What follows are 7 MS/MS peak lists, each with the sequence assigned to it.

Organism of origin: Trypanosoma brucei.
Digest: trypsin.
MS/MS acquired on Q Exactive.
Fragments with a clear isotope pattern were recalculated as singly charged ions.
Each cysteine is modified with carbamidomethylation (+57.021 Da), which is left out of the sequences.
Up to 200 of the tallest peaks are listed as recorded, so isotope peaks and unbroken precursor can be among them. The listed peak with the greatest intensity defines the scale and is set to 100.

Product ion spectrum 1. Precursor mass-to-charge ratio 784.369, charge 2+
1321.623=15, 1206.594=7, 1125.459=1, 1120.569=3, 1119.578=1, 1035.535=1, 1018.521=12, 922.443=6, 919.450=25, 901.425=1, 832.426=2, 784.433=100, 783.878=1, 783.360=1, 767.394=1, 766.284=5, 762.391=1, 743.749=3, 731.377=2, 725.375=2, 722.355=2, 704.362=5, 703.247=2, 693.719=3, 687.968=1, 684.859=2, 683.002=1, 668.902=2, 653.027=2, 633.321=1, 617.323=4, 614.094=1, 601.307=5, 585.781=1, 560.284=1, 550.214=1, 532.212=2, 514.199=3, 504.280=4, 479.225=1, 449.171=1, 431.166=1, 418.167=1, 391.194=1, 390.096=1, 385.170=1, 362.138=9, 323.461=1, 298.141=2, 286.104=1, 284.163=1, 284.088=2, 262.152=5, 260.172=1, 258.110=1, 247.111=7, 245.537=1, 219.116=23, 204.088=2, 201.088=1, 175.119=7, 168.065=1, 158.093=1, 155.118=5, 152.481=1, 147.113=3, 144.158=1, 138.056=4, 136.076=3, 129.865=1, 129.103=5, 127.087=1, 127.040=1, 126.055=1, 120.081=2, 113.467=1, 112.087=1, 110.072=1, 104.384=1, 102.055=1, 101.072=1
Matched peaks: 101.072 immonium Q, 102.055 immonium E, 112.087 immonium R-17, 158.093 y1-17, 175.119 y1, 201.088 internal-AE, 219.116 a2, 247.111 b2, 262.152 y2, 298.141 b3-64, 362.138 b3, 385.170 b4-64, 391.194 y3, 431.166 b4-18, 449.171 b4, 504.280 y4, 532.212 b5-18, 550.214 b5, 560.284 y10^2, 633.321 y5, 704.362 y6, 832.426 y7, 901.425 y8-18, 919.450 y8, 1018.521 y9, 1119.578 y10, 1206.594 y11, 1321.623 y12
Best candidate: M(ox)VDSTVSQAELESR
ID confidence: confident, 99%
Formula: C62H106N18O27S; Measured neutral mass: 1566.723 Da

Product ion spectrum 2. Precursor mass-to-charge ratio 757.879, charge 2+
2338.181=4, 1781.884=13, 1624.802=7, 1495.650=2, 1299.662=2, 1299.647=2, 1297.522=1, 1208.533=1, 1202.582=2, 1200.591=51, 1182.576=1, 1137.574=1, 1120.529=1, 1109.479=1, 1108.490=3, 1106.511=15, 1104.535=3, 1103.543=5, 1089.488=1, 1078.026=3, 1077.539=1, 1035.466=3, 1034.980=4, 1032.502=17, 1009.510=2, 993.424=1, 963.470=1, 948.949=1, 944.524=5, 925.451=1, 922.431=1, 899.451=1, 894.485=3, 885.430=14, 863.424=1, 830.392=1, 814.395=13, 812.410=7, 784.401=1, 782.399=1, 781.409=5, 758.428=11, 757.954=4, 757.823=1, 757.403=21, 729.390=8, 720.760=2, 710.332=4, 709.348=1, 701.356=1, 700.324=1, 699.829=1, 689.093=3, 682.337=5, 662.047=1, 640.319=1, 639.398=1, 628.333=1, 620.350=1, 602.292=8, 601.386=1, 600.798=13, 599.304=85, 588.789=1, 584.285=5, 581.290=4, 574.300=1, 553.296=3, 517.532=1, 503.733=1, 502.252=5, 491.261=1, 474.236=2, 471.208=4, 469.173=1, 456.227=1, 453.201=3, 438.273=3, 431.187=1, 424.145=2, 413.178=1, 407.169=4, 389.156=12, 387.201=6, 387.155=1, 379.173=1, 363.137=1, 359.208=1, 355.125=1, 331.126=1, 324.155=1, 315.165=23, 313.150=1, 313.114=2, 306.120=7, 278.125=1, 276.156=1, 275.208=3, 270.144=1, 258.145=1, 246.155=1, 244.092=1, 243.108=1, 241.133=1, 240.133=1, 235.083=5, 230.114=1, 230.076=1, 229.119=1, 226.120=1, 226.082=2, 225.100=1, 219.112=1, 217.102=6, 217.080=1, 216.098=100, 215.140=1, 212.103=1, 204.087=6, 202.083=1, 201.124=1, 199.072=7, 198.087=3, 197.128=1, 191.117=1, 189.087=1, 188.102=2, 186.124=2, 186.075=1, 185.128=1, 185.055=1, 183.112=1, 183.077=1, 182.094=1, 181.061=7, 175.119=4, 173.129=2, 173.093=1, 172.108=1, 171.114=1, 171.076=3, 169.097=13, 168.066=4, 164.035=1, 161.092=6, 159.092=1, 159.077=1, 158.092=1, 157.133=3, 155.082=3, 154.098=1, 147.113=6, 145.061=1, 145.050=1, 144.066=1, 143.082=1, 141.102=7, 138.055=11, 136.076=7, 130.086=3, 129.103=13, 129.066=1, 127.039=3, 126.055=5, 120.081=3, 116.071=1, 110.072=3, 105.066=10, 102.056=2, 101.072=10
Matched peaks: 101.072 immonium Q, 102.056 immonium E, 120.081 immonium F, 129.103 y1-18, 130.086 y1-17, 141.102 internal-PA-28, 147.113 y1, 159.077 internal-AS, 169.097 internal-PA, 188.102 a2, 191.117 internal-AF-28, 197.128 internal-VP, 198.087 b2-18, 199.072 b2-17, 216.098 b2, 217.102 b2 13C, 219.112 internal-AF, 226.120 internal-QP, 258.145 y2-18, 276.156 y2, 313.150 internal-SQP, 315.165 b3, 324.155 internal-PPE, 387.201 internal-PAFA, 453.201 internal-PPEE, 474.236 internal-PAFAS, 502.252 y4, 581.290 y5-18, 599.304 y5, 600.798 y11^2, 602.292 internal-PAFASQ, 701.356 b7, 709.348 y6-18, 710.332 y6-17, 814.395 y7, 885.430 y8, 1032.502 y9, 1103.543 y10, 1182.576 y11-18, 1200.591 y11, 1299.662 y12
Best candidate: SQVPAFASQPPEEK
ID confidence: confident, 99%
Formula: C67H103N17O23; Measured neutral mass: 1513.743 Da

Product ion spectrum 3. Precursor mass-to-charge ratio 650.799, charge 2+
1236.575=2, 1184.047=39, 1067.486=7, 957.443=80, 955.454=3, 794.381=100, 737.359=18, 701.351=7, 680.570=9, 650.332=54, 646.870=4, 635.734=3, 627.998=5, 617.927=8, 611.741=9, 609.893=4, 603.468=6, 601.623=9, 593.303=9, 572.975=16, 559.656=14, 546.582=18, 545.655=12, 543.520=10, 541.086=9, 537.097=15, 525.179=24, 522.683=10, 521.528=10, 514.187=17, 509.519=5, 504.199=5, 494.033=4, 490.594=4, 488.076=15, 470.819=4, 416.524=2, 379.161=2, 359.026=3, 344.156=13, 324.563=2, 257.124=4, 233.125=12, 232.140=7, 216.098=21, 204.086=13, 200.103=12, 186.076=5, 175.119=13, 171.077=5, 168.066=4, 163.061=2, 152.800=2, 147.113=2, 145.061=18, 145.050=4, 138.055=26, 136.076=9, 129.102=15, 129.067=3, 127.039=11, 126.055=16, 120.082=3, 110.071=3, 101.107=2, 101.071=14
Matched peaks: 101.071 immonium Q, 136.076 immonium Y, 145.061 b2, 175.119 y1, 216.098 b3, 232.140 y2, 257.124 internal-GAQ, 344.156 b4, 593.303 y5, 737.359 y7, 794.381 y8, 957.443 y9, 1067.486 y10-18
Best candidate: SGAQYGSGPTYGR
ID confidence: confident, 99%
Formula: C55H81N17O20; Measured neutral mass: 1299.583 Da

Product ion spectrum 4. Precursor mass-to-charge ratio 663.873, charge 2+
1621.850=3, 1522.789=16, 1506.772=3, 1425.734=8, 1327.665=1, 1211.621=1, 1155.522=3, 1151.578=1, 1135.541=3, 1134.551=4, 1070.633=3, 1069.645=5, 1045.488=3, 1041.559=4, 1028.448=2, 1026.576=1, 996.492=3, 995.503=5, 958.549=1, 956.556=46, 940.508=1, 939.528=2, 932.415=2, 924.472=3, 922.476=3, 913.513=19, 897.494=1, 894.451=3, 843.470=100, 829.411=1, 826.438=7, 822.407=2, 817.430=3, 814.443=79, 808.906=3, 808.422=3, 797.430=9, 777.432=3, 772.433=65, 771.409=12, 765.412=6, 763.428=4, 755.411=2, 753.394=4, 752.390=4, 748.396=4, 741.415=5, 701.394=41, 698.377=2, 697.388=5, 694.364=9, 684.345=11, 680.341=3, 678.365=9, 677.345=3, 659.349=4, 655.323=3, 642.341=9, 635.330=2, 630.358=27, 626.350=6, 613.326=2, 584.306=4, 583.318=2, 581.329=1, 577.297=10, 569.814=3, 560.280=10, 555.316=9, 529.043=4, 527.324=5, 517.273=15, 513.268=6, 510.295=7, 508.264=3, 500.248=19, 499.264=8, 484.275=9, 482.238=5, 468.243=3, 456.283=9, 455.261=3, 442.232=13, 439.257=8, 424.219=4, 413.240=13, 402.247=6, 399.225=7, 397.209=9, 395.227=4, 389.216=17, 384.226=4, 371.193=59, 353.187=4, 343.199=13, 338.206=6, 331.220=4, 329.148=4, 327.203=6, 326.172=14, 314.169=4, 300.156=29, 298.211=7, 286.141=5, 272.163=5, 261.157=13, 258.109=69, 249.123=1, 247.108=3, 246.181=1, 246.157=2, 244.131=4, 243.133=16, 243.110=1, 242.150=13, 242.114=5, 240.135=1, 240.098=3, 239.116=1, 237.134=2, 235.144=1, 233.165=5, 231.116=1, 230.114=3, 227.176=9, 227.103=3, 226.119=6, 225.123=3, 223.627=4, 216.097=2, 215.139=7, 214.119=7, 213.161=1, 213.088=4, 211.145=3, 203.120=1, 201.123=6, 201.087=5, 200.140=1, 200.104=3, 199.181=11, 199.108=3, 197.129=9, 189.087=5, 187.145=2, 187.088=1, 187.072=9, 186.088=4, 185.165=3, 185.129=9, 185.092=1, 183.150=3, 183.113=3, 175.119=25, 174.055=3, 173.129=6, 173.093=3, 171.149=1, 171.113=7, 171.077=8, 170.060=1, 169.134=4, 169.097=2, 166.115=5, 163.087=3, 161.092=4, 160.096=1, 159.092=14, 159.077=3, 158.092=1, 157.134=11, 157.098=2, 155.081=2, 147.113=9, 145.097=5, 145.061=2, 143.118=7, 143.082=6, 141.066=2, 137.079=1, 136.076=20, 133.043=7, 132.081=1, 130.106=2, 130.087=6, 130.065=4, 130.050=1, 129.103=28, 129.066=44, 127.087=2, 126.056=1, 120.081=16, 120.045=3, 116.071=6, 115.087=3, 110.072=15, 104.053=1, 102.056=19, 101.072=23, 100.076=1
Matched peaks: 101.072 a2, 102.056 immonium E, 115.087 internal-AA-28, 129.066 b2, 129.103 y1-18, 130.087 y1-17, 143.082 internal-AA, 147.113 y1, 157.134 internal-LA-28, 173.093 internal-AE-28, 185.129 internal-LA, 199.181 internal-LL-28, 201.087 internal-AE, 214.119 internal-AAA, 215.139 internal-EL-28, 225.123 internal-EL-18, 227.176 internal-LL, 230.114 a3, 231.116 a3 13C, 240.098 b3-18, 242.150 internal-LQ, 243.110 internal-QN, 243.133 internal-EL, 244.131 y2-17, 258.109 b3, 261.157 y2, 298.211 internal-LLA, 314.169 internal-AEL, 327.203 internal-LAAA, 343.199 a4, 353.187 b4-18, 371.193 b4, 384.226 internal-AALQ, 389.216 y3, 456.283 a5, 484.275 b5, 499.264 y4-18, 500.248 y4-17, 517.273 y4, 555.316 b6, 613.326 y5-17, 626.350 b7, 630.358 y5, 697.388 b8, 701.394 y6, 755.411 y7-17, 772.433 y7, 826.438 y8-17, 843.470 y8, 939.528 y9-17, 956.556 y9, 1069.645 y10
Best candidate: GAELLAAALQQNK
ID confidence: confident, 99%
Formula: C57H99N17O19; Measured neutral mass: 1325.731 Da

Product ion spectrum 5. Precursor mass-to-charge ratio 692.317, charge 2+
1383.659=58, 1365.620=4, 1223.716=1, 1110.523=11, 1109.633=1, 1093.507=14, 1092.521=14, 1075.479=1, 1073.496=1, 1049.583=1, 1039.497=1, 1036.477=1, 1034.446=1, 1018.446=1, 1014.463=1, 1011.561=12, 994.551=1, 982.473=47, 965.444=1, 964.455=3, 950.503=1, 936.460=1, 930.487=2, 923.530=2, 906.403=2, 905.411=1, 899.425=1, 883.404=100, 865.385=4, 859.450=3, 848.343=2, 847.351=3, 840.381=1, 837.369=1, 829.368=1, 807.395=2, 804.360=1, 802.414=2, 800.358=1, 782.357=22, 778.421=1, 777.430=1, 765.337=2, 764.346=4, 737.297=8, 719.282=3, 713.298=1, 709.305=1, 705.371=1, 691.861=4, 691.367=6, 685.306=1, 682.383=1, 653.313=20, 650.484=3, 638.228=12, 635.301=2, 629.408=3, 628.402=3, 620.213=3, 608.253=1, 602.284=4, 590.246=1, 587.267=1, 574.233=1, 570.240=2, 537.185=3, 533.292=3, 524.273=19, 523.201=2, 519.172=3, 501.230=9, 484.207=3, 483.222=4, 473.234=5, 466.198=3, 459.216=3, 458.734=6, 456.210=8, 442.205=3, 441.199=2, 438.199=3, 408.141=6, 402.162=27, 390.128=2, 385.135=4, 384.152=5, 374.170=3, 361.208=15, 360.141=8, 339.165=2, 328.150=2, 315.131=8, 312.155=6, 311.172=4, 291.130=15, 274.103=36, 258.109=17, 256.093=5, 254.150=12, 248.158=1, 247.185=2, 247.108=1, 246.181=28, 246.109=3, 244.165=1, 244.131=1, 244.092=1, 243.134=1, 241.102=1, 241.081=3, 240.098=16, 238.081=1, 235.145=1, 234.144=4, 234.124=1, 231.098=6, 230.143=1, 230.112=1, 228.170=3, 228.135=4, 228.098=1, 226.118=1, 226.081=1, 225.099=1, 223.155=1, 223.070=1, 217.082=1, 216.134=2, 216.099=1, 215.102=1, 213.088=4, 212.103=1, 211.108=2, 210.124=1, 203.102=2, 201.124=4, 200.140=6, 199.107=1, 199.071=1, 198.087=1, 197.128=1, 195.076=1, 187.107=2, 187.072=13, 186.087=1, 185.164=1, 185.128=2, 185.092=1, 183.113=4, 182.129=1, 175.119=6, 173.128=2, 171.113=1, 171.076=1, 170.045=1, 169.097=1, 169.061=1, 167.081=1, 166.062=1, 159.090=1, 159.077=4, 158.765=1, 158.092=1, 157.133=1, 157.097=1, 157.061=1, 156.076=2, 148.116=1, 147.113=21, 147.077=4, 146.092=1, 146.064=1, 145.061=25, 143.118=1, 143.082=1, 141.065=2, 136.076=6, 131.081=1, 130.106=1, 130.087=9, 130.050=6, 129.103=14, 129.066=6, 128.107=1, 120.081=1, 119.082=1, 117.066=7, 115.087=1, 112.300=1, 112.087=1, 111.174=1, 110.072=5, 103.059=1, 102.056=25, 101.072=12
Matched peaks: 101.072 immonium Q, 102.056 immonium E, 103.059 immonium E 13C, 117.066 a2, 129.103 y1-18, 130.087 y1-17, 130.106 y1-18 13C, 136.076 immonium Y, 145.061 b2, 146.064 b2 13C, 147.113 y1, 148.116 y1 13C, 159.077 internal-GE-28, 169.061 internal-GE-18, 173.128 internal-VT-28, 183.113 internal-VT-18, 187.072 internal-GE, 187.107 internal-DV-28, 200.140 internal-QV-28, 201.124 internal-VT, 203.102 internal-TE-28, 213.088 internal-TE-18, 215.102 internal-DV, 228.135 internal-QV, 228.170 y2-18, 230.112 internal-EQ-28, 231.098 internal-TE, 240.098 internal-EQ-18, 241.102 internal-EQ-18 13C, 246.109 a3, 246.181 y2, 247.185 y2 13C, 256.093 b3-18, 258.109 internal-EQ, 274.103 b3, 315.131 internal-GEQ, 360.141 internal-TEE, 361.208 y3, 374.170 a4, 384.152 b4-18, 385.135 b4-17, 390.128 internal-EYD-18, 402.162 b4, 408.141 internal-EYD, 442.205 y7^2, 473.234 a5, 483.222 b5-18, 484.207 b5-17, 501.230 b5, 523.201 internal-TEEY, 524.273 y4, 537.185 internal-EEYD, 602.284 b6, 635.301 y5-18, 653.313 y5, 764.346 y6-18, 765.337 y6-17, 782.357 y6, 883.404 y7, 964.455 y8-18, 965.444 y8-17, 982.473 y8, 1092.521 y9-18, 1093.507 y9-17, 1110.523 y9
Best candidate: SGEQVTEEYDVK
ID confidence: confident, 99%
Formula: C58H90N14O25; Measured neutral mass: 1382.619 Da

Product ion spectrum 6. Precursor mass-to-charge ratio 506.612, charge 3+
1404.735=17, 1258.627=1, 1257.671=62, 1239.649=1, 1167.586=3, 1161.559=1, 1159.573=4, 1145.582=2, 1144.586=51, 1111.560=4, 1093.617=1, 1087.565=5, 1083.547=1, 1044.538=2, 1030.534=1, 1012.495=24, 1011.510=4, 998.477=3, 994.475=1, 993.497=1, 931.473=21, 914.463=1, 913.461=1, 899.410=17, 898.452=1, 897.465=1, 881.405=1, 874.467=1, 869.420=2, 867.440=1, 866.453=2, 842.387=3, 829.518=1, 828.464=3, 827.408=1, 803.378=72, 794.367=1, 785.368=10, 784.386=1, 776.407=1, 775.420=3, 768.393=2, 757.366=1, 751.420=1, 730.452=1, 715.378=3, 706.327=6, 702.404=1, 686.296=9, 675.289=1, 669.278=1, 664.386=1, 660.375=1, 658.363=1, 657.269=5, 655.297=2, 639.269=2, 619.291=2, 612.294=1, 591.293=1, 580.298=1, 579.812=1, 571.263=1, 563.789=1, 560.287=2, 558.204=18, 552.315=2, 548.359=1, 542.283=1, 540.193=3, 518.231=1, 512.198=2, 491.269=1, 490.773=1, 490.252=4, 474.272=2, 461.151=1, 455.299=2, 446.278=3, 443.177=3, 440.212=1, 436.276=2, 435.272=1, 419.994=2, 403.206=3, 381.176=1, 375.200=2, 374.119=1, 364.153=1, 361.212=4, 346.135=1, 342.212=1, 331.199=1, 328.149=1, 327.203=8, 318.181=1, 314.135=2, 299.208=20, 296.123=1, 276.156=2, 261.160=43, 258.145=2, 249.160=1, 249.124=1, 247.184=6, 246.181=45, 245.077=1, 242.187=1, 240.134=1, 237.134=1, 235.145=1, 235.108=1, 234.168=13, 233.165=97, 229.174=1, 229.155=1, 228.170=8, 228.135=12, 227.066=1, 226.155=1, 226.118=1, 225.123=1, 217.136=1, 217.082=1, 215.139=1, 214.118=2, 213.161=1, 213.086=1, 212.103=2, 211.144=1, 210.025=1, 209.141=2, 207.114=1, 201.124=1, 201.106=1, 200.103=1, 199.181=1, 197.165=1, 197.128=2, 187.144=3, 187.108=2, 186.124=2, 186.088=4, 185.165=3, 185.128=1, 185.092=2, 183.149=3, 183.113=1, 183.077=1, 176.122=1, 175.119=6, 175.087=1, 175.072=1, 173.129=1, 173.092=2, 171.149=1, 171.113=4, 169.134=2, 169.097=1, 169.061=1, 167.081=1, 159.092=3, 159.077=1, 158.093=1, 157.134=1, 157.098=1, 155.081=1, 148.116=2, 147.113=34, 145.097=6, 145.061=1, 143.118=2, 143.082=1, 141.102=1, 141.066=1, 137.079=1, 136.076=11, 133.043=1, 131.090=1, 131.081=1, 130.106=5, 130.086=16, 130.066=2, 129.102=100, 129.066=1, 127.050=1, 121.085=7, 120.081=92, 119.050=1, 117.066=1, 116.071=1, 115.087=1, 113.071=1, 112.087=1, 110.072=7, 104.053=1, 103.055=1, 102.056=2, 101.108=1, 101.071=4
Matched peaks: 101.108 immonium K, 102.056 immonium E, 120.081 immonium F, 121.085 immonium F 13C, 129.102 y1-18, 130.086 y1-17, 130.106 y1-18 13C, 131.090 y1-17 13C, 143.118 internal-LG-28, 147.113 y1, 148.116 y1 13C, 157.098 internal-GV, 167.081 internal-PS-18, 171.113 internal-LG, 185.092 internal-PS, 214.118 internal-GGV, 217.082 internal-SE, 226.155 internal-KP, 227.066 internal-ED-18, 228.135 internal-LGG, 228.170 y2-18, 229.155 y2-17, 229.174 y2-18 13C, 233.165 a2, 234.168 a2 13C, 245.077 internal-ED, 246.181 y2, 247.184 y2 13C, 261.160 b2, 296.123 internal-PSE-18, 314.135 internal-PSE, 318.181 internal-FLG, 327.203 internal-LGGV, 342.212 internal-GGVK, 361.212 y3, 374.119 internal-EED, 375.200 internal-FLGG, 443.177 internal-PSEE, 461.151 internal-SEED, 490.252 y4, 558.204 internal-PSEED, 563.789 y11-18^2, 619.291 y5, 657.269 internal-PSEEDV, 706.327 y6, 785.368 y7-18, 803.378 y7, 913.461 y8-18, 931.473 y8, 1030.534 y9, 1087.565 y10, 1144.586 y11, 1145.582 y11 13C, 1239.649 y12-18, 1257.671 y12, 1404.735 y13
Best candidate: LFLGGVKPSEEDVK
ID confidence: confident, 99%
Formula: C69H112N16O22; Measured neutral mass: 1516.814 Da

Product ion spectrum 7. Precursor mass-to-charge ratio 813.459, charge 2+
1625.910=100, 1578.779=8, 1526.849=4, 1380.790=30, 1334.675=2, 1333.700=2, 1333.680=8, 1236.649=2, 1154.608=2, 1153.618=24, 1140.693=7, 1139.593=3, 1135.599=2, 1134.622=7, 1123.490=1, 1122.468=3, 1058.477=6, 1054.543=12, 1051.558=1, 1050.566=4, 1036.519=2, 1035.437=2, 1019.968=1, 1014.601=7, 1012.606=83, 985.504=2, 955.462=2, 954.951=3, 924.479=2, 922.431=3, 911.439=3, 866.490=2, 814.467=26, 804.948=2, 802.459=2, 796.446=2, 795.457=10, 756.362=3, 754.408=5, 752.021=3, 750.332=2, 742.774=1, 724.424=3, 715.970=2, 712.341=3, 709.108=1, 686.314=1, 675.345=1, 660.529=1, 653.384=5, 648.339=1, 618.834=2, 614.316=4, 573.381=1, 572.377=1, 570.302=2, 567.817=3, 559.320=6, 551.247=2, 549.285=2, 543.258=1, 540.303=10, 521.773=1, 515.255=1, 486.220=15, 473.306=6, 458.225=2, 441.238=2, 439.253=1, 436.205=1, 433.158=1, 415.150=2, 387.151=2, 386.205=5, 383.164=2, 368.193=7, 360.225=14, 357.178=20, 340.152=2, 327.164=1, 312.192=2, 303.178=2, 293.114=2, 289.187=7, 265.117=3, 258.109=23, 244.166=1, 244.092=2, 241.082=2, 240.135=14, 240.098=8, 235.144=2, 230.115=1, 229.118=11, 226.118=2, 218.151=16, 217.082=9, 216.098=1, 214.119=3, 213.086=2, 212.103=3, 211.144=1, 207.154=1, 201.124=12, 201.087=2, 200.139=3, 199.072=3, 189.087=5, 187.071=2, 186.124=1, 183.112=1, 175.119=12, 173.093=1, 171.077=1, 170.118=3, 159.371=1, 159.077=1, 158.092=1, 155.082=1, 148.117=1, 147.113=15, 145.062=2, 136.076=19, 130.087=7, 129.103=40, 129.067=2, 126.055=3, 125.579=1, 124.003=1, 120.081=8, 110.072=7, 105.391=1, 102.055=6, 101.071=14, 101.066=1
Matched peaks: 101.071 immonium Q, 102.055 immonium E, 129.103 y1-18, 130.087 y1-17, 147.113 y1, 148.117 y1 13C, 200.139 y2-18, 201.124 a2, 214.119 internal-AAA, 218.151 y2, 229.118 b2, 289.187 y3, 312.192 internal-PLT, 340.152 b3-17, 357.178 b3, 360.225 y4, 368.193 internal-QEK-18, 386.205 internal-QEK, 387.151 internal-EQE, 441.238 internal-PLTE, 458.225 a4, 473.306 y5, 486.220 b4, 540.303 internal-PLTEV, 572.377 y6, 614.316 b5, 653.384 internal-PLTEVI, 802.459 y8, 804.948 parent-17^2, 1012.606 y10, 1054.543 b9, 1135.599 b10-18, 1140.693 y11, 1153.618 b10, 1380.790 y13-17, 1526.849 y14, 1625.910 parent
Best candidate: VEQEKPLTEVIAAAK
ID confidence: confident, 99%
Formula: C72H124N18O24; Measured neutral mass: 1624.903 Da